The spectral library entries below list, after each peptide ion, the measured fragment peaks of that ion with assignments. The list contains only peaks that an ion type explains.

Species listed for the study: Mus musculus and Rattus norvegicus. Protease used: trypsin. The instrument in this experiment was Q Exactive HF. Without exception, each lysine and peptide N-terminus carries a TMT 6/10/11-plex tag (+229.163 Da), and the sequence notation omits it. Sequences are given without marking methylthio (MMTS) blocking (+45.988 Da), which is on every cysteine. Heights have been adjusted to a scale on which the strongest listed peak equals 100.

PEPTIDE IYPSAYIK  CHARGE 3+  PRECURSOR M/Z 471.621
- 136.075:100 = imm Y
- 376.273:100 = y1
- 230.169:84 = intact tag
- 506.314:57 = b2
- 343.252:55 = b1
- 489.357:53 = y2
- 761.435:37 = b5
- 315.257:30 = a1
- 672.387:25 = b4-H2O
- 690.398:21 = b4
- 652.419:16 = y3
- 733.441:13 = a5
- 924.497:10 = b6
- 478.319:8 = a2
- 662.403:6 = a4
- 743.425:4 = b5-H2O
- 896.502:4 = a6
- 723.456:3 = y4
Estimated confidence: near certain